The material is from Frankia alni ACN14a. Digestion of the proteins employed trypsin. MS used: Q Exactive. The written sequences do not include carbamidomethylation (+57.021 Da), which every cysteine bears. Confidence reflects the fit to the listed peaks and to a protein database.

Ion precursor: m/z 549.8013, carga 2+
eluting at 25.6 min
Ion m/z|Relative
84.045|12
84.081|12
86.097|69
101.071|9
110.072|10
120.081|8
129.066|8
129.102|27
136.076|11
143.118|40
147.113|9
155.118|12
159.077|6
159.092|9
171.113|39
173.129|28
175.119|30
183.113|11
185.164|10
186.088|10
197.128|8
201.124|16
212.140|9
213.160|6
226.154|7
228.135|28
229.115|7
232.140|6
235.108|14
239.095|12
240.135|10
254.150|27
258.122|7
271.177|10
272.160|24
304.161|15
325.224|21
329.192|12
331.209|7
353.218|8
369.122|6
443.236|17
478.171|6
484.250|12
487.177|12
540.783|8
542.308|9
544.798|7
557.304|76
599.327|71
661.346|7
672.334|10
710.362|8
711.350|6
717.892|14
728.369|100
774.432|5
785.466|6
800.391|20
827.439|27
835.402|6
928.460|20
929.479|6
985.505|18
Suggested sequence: LGTVEGVNGPR [very high, 99%]
Molecular formula: C46H79N15O16
Calculated monoisotopic mass: 1097.5829 Da
Precursor error: +4.7 ppm
Share of listed intensity explained: 51%
Bonds covered: 9 of 10
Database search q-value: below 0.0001
Protein match: Exodeoxyribonuclease V (FRAAL2853, Q0RLV7)
Residues: 80-90
Residues whose order the peaks leave open: G9-P10
Identified fragments: 84.045 is imm E-H2O, 86.097 is imm L/I, 143.118 is a(2), 159.077 is internal-GT, 171.113 is b(2), 173.129 is internal-TV-CO, 175.119 is y(1), 183.113 is internal-TV-H2O, 201.124 is internal-TV, 254.150 is b(3)-H2O, 272.160 is b(3), 329.192 is y(3), 353.218 is b(4)-H2O, 443.236 is y(4), 484.250 is y(10)-H2O 2+, 542.308 is y(5), 599.327 is y(6), 710.362 is y(7)-H2O, 728.369 is y(7), 985.505 is y(10)
Another precursor seems to contribute: GLGAGADPEVGR (2+), giving 228.135 is b(3), 232.140 is y(2), 331.209 is y(3), 557.304 is y(5), 672.334 is y(6), 800.391 is y(8)